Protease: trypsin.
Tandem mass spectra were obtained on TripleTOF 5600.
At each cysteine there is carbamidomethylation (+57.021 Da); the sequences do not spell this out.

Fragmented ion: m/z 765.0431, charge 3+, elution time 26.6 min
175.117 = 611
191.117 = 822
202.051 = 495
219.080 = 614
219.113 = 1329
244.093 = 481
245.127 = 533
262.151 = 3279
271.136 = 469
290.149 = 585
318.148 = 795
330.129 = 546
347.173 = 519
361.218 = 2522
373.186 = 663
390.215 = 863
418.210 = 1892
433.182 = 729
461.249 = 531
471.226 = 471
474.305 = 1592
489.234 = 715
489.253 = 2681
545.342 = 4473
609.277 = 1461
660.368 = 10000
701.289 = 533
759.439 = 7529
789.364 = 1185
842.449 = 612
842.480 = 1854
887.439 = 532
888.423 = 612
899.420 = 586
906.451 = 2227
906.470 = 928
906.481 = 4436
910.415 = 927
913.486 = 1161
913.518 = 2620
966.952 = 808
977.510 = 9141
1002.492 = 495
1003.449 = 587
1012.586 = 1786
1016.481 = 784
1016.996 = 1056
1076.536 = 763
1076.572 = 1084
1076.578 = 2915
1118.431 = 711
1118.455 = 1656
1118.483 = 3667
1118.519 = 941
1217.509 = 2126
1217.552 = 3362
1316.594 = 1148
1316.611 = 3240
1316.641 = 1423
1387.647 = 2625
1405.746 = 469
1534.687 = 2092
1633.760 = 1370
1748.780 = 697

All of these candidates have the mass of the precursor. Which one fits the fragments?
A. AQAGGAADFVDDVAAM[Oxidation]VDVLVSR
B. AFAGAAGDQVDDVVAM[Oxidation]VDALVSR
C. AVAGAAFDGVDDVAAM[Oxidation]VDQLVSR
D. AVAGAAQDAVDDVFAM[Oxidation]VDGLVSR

AFAGAAGDQVDDVVAM[Oxidation]VDALVSR (B). Matches (b and y ions) = 11 for A, 26 for B, 4 for C and 4 for D.

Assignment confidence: 99%
Interpreted peaks: 175.117 y1 | 262.151 y2 | 361.218 y3 | 474.305 y4 | 545.342 y5 | 660.368 y6 | 759.439 y7 | 906.470 y8 | 977.510 y9 | 1076.578 y10 | 1002.492 y20^2 | 219.113 b2 | 290.149 b3 | 347.173 b4 | 418.210 b5 | 489.253 b6 | 789.364 b9 | 888.423 b10 | 1003.449 b11 | 1118.483 b12 | 1217.552 b13 | 1316.611 b14 | 1387.647 b15 | 1534.687 b16 | 1633.760 b17 | 1748.780 b18 | 245.127 y2-NH3 | 842.480 y8-CH4SO | 913.518 y9-CH4SO | 1012.586 y10-CH4SO | 191.117 a2 | 390.215 a5 | 461.249 a6 | 219.080 internal AM[Oxidation] | 244.093 internal DQ | 318.148 internal VAM[Oxidation] | 330.129 internal VDD